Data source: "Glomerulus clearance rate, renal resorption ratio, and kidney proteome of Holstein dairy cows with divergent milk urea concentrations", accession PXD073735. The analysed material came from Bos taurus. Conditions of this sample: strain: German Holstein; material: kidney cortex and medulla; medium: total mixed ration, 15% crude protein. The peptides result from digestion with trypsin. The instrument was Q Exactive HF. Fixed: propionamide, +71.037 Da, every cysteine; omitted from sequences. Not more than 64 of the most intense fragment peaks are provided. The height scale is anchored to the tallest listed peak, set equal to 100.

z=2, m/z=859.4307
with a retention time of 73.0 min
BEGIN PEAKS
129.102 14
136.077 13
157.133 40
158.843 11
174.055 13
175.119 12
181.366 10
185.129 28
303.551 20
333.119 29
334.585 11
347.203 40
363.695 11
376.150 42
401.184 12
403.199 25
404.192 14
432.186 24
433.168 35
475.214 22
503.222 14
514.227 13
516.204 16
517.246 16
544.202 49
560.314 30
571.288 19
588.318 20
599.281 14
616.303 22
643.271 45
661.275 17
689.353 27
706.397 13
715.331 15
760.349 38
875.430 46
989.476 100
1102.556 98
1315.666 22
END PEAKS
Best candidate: AIW(diox)NVINWENVTAR - 90%
Mods: dioxidation on W3
Elemental formula: C77H116N22O23
Calculated monoisotopic mass: 1716.8584 Da
Mass error: -6.7 ppm
Share of listed intensity explained: 54%
Backbone bonds with an ion: 10 of 13
Protein match: Superoxide dismutase [Mn], mitochondrial (SOD2, P41976)
Location: 203-216
Taxon: Bos taurus
Neutral mass: 1716.847 Da
What each peak is:
a2	157.13
y1	175.12
b2	185.13
int W(diox)N	333.12
y3	347.20
b3	403.20
int W(diox)NV	432.19
b4	517.25
y5	560.31
b5-NH3	599.28
b5	616.30
y6	689.35
y7	875.43
y8	989.48
y9	1102.56
y11	1315.67